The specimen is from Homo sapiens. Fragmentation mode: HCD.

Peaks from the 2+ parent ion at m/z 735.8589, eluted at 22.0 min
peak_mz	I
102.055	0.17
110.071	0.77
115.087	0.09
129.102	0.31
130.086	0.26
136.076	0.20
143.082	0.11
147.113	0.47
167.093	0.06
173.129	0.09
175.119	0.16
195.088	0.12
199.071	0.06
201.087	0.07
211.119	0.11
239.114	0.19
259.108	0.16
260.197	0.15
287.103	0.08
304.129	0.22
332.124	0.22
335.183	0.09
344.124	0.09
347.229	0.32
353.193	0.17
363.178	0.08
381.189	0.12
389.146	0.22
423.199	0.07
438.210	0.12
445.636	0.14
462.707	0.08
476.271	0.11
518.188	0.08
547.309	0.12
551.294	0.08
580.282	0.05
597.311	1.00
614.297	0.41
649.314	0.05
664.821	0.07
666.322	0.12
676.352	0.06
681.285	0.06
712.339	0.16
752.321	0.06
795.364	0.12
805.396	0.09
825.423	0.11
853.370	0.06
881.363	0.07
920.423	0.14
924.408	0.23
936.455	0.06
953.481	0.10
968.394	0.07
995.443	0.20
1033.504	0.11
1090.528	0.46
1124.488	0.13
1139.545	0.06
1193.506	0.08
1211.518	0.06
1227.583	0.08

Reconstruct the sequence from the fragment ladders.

Given a precursor m/z of 735.8589 and a charge of 2+, the neutral mass equals 1469.703 Da.

y ions: C-terminus first, starting mass water plus a proton (19.018):
y1 147.113: +128.095 = K
y2 260.197: +113.084 = L/I
y3 347.229: +87.032 = S
y4 476.271: +129.042 = E
y5 547.309: +71.038 = A
y6 676.352: +129.043 = E
y7 805.396: +129.044 = E
y8 920.423: +115.027 = D
y9 1033.504: +113.081 = L/I
y10 1090.528: +57.024 = G
y11 1227.583: +137.055 = H
What is left from the last y ion to MH+: 243.13 = tentatively D + K, or R + S, order unknown

Here is the b series, read from the N-terminus and starting from a proton (1.007):
b2 143.082: +142.075 = tentatively A + A
b4 381.189: +238.107 = tentatively H + T, order unknown
b5 438.210: +57.021 = G
b6 551.294: +113.084 = L/I
b7 666.322: +115.028 = D
b8 795.364: +129.042 = E
b9 924.408: +129.044 = E
b10 995.443: +71.035 = A
b11 1124.488: +129.045 = E
b12 1211.518: +87.030 = S
Gap between the last b ion and the whole peptide (MH+, less water): 241.18 = tentatively K + L/I, order unknown

Across the two ladders, b 143.082 to the complement of y 1227.583: 101.05 = T

Result: (142.075 Da)THGLDEEAESLK, incomplete where a mass is shown. Leu and Ile weigh the same, so both are written L.

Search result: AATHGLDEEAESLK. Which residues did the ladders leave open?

The gap of 142.075 is AA, calculated 142.074.
Peptide mass: 1469.700 Da (calculated).

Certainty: 99%
Ion assignments:
| m/z | ion |
|---|---|
| 147.113 | y1 |
| 260.197 | y2 |
| 347.229 | y3 |
| 476.271 | y4 |
| 547.309 | y5 |
| 676.352 | y6 |
| 805.396 | y7 |
| 920.423 | y8 |
| 1033.504 | y9 |
| 1090.528 | y10 |
| 1227.583 | y11 |
| 614.297 | y11++ |
| 664.821 | y12++ |
| 143.082 | b2 |
| 381.189 | b4 |
| 438.210 | b5 |
| 551.294 | b6 |
| 666.322 | b7 |
| 795.364 | b8 |
| 924.408 | b9 |
| 462.707 | b9++ |
| 995.443 | b10 |
| 1124.488 | b11 |
| 1211.518 | b12 |
| 129.102 | y1-H2O |
| 130.086 | y1-NH3 |
| 363.178 | b4-H2O |
| 1193.506 | b12-H2O |
| 115.087 | a2 |
| 353.193 | a4 |
| 167.093 | internal HG-CO |
| 195.088 | internal HG |
| 201.087 | internal EA |
| 211.119 | internal TH-CO |
| 239.114 | internal TH |
| 423.199 | internal HGLD |
| 102.055 | imm(E) |
| 110.071 | imm(H) |